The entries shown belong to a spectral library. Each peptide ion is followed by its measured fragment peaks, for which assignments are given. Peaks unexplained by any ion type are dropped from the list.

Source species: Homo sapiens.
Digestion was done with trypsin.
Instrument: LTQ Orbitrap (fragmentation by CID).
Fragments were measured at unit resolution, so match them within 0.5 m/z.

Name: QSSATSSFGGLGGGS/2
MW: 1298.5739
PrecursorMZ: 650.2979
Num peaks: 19
259.10 5 y4-H2O
277.06 9 y4
374.21 4 b4
390.14 6 y5
475.22 16 b5
504.35 26 y7
545.18 5 b6-NH3
562.38 19 b6
632.08 100 b7-NH3
641.17 10 precursor-H2O^2+
720.34 7 y9-H2O
738.56 14 y9
778.17 13 b8-H2O
796.20 28 b8
825.40 20 y10
853.26 24 b9
926.23 21 y11
1005.45 10 b11-H2O
1023.16 40 b11
Certainty: confident, 99%

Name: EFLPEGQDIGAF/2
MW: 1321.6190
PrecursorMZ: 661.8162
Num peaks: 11
277.12 14 b2
459.27 20 a4
522.26 17 y5
616.19 45 b5
650.23 43 y6
707.40 43 y7
801.52 35 b7
916.44 14 b8
933.47 100 y9
1029.45 65 b9
1157.69 36 b11
Certainty: confident, 99%